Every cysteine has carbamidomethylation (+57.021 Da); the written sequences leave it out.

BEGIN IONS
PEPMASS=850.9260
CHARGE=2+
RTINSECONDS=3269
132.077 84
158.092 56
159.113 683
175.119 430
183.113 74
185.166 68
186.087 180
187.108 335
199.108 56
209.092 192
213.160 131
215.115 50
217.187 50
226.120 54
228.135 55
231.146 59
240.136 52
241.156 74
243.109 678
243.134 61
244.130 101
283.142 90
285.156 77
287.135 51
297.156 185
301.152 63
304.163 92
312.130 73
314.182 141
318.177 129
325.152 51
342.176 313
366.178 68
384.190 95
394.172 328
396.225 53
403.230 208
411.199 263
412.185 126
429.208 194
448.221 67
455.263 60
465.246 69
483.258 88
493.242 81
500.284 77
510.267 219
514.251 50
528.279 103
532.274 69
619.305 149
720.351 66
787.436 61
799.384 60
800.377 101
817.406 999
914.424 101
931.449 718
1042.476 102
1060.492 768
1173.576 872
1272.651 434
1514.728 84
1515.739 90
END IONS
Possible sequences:
1. SVGGQVIENPTSEVER, 0.99
Modifications: none
Formula: C70H117N21O28
Theoretical neutral mass: 1699.8377 Da
Mass error: -0.1 ppm
Bonds covered: 14 of 15
Protein match: Protease HtpX (htpX, B4ETJ0)
Position in protein: 61-76
Protein's organism: Proteus mirabilis
Measured neutral mass: 1699.837 Da
Residues the ladder does not order: S1-V2
Ions assigned: 817.41 (y7); 1173.58 (y10); 1060.49 (y9); 931.45 (y8); 159.11 (a2); 243.11 (internal GGQ); 1272.65 (y11); 175.12 (y1); 187.11 (b2); 342.18 (internal VGGQ); 411.20 (b5-H2O); 510.27 (b6-H2O); 403.23 (y3); 429.21 (b5); 186.09 (internal GQ); 619.31 (y5); 213.16 (internal VI); 412.19 (b5-NH3); 528.28 (b6); 1042.48 (y9-H2O); 914.42 (y8-NH3); 244.13 (b3); 800.38 (y7-NH3); 304.16 (y2); 283.14 (b4-H2O); 285.16 (internal GQV); 500.28 (a6); 532.27 (y4); 185.17 (internal VI-CO); 720.35 (y6); 301.15 (b4); 243.13 (internal IE); 199.11 (internal PT); 158.09 (y1-NH3); 228.14 (internal QV); 226.12 (b3-H2O); 287.14 (y2-NH3); 514.25 (internal PTSEV)

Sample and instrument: Species in the dataset: Candida albicans and Proteus mirabilis HI4320. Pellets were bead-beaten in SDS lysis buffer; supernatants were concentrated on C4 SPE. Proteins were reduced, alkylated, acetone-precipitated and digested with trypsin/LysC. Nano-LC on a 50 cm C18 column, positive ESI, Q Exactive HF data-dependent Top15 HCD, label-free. Recorded for this sample: strain: HI4320; medium: KBM cell culture medium; treatment: none (unconditioned medium); time: 5 h. The proteins had been digested by trypsin. For these measurements the instrument was Q Exactive HF.